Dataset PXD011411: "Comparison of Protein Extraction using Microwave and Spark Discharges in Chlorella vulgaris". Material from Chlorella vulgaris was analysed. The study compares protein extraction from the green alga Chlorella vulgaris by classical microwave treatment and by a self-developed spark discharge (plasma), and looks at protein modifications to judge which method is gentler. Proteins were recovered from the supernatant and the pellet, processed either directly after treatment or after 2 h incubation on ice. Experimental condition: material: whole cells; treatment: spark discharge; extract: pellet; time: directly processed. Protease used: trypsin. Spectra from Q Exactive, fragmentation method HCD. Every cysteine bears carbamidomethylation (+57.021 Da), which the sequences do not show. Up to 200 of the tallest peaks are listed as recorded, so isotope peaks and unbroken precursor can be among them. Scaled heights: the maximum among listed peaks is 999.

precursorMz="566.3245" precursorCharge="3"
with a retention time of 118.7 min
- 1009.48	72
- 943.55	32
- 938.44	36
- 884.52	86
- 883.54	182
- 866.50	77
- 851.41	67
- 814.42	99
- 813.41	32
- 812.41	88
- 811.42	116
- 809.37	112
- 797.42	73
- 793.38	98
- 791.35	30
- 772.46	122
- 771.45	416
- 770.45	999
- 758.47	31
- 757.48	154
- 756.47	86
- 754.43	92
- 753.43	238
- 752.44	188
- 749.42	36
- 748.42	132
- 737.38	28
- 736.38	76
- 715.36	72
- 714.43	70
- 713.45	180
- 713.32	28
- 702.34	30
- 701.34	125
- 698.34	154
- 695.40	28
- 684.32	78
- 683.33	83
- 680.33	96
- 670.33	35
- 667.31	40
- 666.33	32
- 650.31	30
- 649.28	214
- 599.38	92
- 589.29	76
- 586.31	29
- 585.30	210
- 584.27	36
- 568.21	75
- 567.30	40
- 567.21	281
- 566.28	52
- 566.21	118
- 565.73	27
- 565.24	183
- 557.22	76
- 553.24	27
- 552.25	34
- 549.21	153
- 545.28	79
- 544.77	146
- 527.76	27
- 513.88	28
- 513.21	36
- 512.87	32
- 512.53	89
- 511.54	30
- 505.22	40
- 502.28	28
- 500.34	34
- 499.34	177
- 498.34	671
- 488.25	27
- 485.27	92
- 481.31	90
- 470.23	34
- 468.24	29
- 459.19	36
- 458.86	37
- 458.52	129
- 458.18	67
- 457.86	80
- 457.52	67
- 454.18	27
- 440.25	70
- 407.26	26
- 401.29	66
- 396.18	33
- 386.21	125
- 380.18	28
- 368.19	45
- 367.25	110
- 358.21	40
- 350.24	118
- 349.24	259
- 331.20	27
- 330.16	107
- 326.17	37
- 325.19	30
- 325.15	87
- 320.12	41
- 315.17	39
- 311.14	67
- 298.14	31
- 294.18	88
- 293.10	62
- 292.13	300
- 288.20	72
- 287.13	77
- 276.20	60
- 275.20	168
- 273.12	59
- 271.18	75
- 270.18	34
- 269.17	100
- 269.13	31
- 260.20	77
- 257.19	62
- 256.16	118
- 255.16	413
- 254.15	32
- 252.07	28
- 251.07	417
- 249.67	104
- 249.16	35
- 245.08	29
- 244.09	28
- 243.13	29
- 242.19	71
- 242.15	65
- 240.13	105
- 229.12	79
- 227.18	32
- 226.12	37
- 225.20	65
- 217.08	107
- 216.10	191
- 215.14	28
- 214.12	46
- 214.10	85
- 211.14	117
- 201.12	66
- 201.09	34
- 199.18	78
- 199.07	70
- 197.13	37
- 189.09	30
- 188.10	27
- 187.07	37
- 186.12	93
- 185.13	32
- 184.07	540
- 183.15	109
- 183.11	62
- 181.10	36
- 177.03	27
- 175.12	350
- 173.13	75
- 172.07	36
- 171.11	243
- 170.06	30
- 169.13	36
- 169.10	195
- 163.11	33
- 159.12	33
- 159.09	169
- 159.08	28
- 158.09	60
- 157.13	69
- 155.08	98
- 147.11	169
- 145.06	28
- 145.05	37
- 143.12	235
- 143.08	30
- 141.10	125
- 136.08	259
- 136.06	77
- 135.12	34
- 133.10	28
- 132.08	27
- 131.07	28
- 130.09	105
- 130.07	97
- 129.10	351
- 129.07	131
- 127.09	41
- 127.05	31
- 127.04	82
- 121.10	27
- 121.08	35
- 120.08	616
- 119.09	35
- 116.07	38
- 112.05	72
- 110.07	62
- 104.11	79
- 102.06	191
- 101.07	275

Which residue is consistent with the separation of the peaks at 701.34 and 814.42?
Spacing 113.08 -> leucine or isoleucine (L/I), residue mass 113.08.

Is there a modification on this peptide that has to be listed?
None to report.

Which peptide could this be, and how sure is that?
VATNVSELIGNTPLLR, 99%

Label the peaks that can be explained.
| m/z | ion |
|---|---|
| 175.12 | y1 |
| 288.20 | y2 |
| 401.29 | y3 |
| 498.34 | y4 |
| 249.67 | y4 2+ |
| 599.38 | y5 |
| 770.45 | y7 |
| 883.54 | y8 |
| 171.11 | b2 |
| 386.21 | b4 |
| 485.27 | b5 |
| 701.34 | b7 |
| 814.42 | b8 |
| 158.09 | y1-NH3 |
| 271.18 | y2-NH3 |
| 481.31 | y4-NH3 |
| 752.44 | y7-H2O |
| 753.43 | y7-NH3 |
| 866.50 | y8-NH3 |
| 254.15 | b3-H2O |
| 368.19 | b4-H2O |
| 468.24 | b5-NH3 |
| 683.33 | b7-H2O |
| 143.12 | a2 |
| 358.21 | a4 |
| 269.13 | int(ATN-H2O) |
| 273.12 | int(GNT) |
| 287.13 | int(ATN) |
| 315.17 | int(TNV) |
| 330.16 | int(SEL) |
| 102.06 | E immonium |
| 499.34 | y4 iso1 |
| 500.34 | y4 iso2 |
| 702.34 | b7 iso1 |
| 771.45 | y7 iso1 |
| 772.46 | y7 iso2 |

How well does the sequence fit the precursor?
theoretical_mz=566.3246; error=-0.2 ppm.

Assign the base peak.
The ion at m/z 770.45 is y7, corresponding to the last 7 residues (GNTPLLR), charge 1+.